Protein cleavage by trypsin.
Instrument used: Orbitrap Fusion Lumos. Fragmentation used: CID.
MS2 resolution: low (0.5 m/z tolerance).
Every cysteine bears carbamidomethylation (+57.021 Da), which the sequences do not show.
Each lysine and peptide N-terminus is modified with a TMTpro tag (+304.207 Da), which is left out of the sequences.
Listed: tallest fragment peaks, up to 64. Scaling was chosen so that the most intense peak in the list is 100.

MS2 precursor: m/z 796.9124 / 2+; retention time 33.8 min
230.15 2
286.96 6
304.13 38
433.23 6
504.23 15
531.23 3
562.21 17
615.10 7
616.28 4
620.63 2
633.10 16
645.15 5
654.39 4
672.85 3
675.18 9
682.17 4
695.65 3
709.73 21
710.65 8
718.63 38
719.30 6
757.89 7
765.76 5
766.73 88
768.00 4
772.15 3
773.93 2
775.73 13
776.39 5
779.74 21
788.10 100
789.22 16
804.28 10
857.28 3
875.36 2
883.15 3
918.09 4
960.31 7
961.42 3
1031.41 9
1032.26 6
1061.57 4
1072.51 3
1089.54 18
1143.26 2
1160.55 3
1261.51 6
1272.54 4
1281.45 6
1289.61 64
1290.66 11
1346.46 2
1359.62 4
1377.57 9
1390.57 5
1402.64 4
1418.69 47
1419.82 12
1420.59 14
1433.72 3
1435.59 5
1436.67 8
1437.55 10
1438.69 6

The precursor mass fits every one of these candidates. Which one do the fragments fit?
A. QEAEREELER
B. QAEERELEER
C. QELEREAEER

C, that is, QELEREAEER. The b and y ion matches total 13 for A, 13 for B and 17 for C.

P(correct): 99%
Ions assigned: 286.96 is y2-17 | 304.13 is y2 | 504.23 is y4 | 562.21 is b2 | 615.10 is y5-18 | 633.10 is y5 | 675.18 is b3 | 709.73 is b9(2+) | 776.39 is a4 | 788.10 is precursor-18(2+) | 804.28 is b4 | 960.31 is b5 | 961.42 is b5+i | 1031.41 is y8 | 1032.26 is y8+i | 1061.57 is a6 | 1072.51 is b6-17 | 1089.54 is b6 | 1261.51 is a8 | 1272.54 is b8-17 | 1289.61 is b8 | 1290.66 is b8+i | 1390.57 is a9 | 1418.69 is b9 | 1419.82 is b9+i